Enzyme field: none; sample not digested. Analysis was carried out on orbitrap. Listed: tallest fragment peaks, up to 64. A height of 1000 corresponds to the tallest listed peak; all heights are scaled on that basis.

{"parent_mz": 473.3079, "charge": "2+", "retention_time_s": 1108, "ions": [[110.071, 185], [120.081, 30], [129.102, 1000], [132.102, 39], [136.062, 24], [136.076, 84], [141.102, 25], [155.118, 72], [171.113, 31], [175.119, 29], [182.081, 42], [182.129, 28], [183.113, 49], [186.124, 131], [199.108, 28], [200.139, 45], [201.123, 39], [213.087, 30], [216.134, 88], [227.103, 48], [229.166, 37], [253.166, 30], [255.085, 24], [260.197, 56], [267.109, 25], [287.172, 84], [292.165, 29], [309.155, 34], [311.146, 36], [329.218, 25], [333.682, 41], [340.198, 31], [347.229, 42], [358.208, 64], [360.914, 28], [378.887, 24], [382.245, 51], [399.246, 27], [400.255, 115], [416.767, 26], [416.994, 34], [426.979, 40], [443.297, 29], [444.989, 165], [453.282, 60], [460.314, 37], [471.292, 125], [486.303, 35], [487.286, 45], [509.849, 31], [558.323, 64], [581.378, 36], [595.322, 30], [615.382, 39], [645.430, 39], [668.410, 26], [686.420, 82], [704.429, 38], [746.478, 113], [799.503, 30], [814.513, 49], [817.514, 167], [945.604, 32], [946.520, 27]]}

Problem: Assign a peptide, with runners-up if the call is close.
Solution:
* KATGKISKL (99%)

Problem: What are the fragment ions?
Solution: 132.102 y1 | 182.129 b2-H2O | 183.113 b2-NH3 | 200.139 b2 | 260.197 y2 | 287.172 int. TGK | 329.218 y3-H2O | 340.198 b4-H2O | 347.229 y3 | 358.208 b4 | 399.246 b8-NH3^2 | 400.255 y8-H2O^2 | 460.314 y4 | 486.303 b5 | 581.378 b6-H2O | 645.430 y6 | 668.410 b7-H2O | 686.420 b7 | 746.478 y7 | 799.503 y8-H2O | 814.513 b8 | 817.514 y8 | 945.604 prec

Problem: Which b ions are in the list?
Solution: b2, b4, b5, b7 and b8.